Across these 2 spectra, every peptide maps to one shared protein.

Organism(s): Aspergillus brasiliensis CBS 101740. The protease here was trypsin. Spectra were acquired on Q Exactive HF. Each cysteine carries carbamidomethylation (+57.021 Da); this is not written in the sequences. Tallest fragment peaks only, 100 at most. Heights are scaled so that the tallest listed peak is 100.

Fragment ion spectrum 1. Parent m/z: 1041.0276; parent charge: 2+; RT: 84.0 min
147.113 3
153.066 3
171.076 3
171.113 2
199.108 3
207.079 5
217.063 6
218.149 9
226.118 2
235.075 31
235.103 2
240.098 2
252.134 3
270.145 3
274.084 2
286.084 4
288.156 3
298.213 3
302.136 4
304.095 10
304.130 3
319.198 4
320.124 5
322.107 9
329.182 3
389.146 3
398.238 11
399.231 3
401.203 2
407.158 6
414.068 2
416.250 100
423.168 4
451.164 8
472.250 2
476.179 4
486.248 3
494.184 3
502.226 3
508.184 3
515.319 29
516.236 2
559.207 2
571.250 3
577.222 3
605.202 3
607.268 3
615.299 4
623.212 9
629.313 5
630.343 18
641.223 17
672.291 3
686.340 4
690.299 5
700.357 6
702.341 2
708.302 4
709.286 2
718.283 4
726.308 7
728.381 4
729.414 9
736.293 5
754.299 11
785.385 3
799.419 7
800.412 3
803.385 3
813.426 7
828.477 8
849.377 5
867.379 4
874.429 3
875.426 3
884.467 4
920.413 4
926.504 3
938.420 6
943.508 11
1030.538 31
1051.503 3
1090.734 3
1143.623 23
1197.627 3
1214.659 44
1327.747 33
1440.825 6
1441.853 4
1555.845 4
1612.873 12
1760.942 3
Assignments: y1 +K (147.113), y2 +A (218.149), y3 +T (319.198), y4 +P (416.250), y5 +V (515.319), y6 +D (630.343), y7 +V (729.414), y8 +V (828.477), y9 +D (943.508), y10 +S (1030.538), y11 +L (1143.623), y12 +A (1214.659), y13 +L (1327.747), y14 +I (1440.825), y15 +D (1555.845), y16 +G (1612.873), b2 +M(+15.99)S (235.075), b3 +S (322.107), b6 +FGD (641.223), b7 +I (754.299), b8 +L (867.379), b9 +A (938.420), b10 +L (1051.503), y4-H2O (398.238), y12-NH3 (1197.627), b2-CH4SO (171.076), b2-H2O (217.063), b3-H2O (304.095), b4-H2O (451.164), b5-H2O (508.184), b6-CH4SO (577.222), b6-H2O (623.212), b7-H2O (736.293), b8-H2O (849.377), b9-CH4SO (874.429), b9-H2O (920.413), a2 (207.079), a7 (726.308), internal PT-CO (171.113), internal PT (199.108), internal PTA-H2O (252.134), internal PTA (270.145), internal ILA (298.213), internal SDV (302.136), internal FGD (320.124), internal SDVV (401.203), internal SFGD (407.158)
Shortlist:
1) M(+15.99)SSFGDILALSDVVDVPTAK - high

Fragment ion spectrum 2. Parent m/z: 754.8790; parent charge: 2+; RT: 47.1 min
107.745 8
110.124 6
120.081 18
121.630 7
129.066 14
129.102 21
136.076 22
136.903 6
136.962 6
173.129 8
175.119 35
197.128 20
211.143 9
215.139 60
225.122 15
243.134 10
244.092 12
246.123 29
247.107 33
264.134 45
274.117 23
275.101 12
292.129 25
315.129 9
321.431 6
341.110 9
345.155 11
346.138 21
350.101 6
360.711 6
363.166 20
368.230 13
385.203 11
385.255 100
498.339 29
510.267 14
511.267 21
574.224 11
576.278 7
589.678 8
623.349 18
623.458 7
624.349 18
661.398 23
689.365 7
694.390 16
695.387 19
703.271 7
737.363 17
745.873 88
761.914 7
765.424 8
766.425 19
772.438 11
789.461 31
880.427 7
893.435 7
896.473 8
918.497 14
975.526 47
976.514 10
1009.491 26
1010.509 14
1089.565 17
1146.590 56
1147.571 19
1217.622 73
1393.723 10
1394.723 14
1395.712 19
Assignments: y1 +R (175.119), y3 +PL (385.255), y4 +L (498.339), y5 +Y (661.398), y6 +Q (789.461), y7 +E (918.497), y8 +G (975.526), y9 +N (1089.565), y10 +G (1146.590), y11 +A (1217.622), b2 +QY (292.129), b3 +A (363.166), y3-NH3 (368.230), y6-NH3 (772.438), b2-H2O (274.117), b2-NH3 (275.101), b3-H2O (345.155), b3-NH3 (346.138), b6-NH3 (574.224), b7-NH3 (703.271), a2 (264.134), parent-H2O++ (745.873), internal AG (129.066), internal LP (211.143), internal GEQ (315.129), immonium Y (136.076)
Shortlist:
1) QYAGNGEQYLPLR - high

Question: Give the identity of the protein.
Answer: MGS-like domain-containing protein (ASPBRDRAFT_44222, A0A1L9UI06).

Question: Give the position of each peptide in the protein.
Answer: QYAGNGEQYLPLR (193-205), MSSFGDILALSDVVDVPTAK (311-330).

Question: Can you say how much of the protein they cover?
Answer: The peptides include 33 of the 595 residues of the protein (6%).